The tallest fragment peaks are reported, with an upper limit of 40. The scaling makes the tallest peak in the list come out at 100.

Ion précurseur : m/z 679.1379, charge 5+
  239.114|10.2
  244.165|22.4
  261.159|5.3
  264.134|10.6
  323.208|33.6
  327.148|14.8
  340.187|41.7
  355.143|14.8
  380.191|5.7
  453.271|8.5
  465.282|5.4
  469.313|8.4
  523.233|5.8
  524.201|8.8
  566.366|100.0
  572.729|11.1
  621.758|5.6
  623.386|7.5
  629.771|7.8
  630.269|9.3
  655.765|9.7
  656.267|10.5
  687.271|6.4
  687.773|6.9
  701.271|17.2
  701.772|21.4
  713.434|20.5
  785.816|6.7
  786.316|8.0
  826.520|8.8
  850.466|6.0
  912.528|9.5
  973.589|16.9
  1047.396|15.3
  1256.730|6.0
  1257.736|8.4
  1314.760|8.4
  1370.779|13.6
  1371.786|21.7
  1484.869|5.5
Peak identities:
244.165	y2
469.313	y4
566.366	y5
713.434	y6
826.520	y7
973.589	y8
1256.730	y11
1370.779	y13
786.316	b6
1047.396	b8
524.201	b8++
572.729	b9++
701.271	b11++
239.114	int(TH)
261.159	int(FL)
323.208	int(PPK)
340.187	int(PEL)
355.143	int(C[+57.0215]PP)
453.271	int(PELL)
523.233	int(PPC[+57.0215]PA)
701.772	b11++ isotope
1257.736	y11 isotope
1371.786	y13 isotope
Leading candidate: [+57.0215]-SC[+57.0215]DKTHTC[+57.0215]PPC[+57.0215]PAPELLGGPSVFLFPPKPK
Confidence in the match: very low
Other possibilities: SC[+57.0215]DKTH[+57.0215]TC[+57.0215]PPC[+57.0215]PAPELLGGPSVFLFPPKPK (very low); SC[+57.0215]DK[+57.0215]THTC[+57.0215]PPC[+57.0215]PAPELLGGPSVFLFPPKPK (very low)
Same sequence; the site is what is uncertain.

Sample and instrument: The sample was obtained from Homo sapiens. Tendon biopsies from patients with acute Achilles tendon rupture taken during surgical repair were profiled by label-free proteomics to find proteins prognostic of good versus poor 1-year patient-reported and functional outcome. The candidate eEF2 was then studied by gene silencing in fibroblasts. Conditions of this sample: material: Achilles tendon biopsy; clinical group: acute Achilles tendon rupture; method: C18 nanoLC, Q Exactive HF, data-dependent HCD. The peptides result from digestion with trypsin. Fragmentation method: HCD.